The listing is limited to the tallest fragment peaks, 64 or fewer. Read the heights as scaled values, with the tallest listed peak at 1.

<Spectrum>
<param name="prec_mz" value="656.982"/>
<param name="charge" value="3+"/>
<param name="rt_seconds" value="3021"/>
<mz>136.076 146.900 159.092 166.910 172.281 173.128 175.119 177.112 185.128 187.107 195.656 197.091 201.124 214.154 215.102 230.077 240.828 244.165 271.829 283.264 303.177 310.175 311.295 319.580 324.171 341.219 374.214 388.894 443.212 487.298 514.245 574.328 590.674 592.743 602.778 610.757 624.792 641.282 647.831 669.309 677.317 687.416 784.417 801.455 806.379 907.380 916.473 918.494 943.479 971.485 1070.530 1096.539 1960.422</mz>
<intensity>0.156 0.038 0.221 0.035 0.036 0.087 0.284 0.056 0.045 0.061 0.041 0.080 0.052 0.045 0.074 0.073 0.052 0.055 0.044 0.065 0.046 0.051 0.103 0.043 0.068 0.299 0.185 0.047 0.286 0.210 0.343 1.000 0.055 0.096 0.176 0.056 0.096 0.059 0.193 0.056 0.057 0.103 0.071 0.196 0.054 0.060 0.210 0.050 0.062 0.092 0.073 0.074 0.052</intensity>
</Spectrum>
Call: (+26)-TSIDAYDNFDNISLAQR
Estimated probability: 90%
Alternatives: none
Calculated monoisotopic mass: 1967.9225 Da
Matched intensity: 58%
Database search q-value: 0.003
Ion assignments:
* 175.12 = y1
* 303.18 = y2
* 374.21 = y3
* 487.30 = y4
* 574.33 = y5
* 687.42 = y6
* 801.46 = y7
* 916.47 = y8
* 215.10 = b2
* 443.21 = b4
* 514.25 = b5
* 677.32 = b6
* 197.09 = b2-H2O
* 310.18 = b3-H2O
* 187.11 = a2
* 173.13 = int(SI-CO)
* 185.13 = int(LA)
* 201.12 = int(SI)
* 230.08 = int(DN)
* 136.08 = immonium Y

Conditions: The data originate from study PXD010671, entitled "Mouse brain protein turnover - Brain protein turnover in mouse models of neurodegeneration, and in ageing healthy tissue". Origin (species): Mus musculus. Sample conditions: medium: heavy lysine (13C6-lysine) diet. Proteolytic enzyme: trypsin. Precursors were fragmented using HCD; instrument: Q Exactive.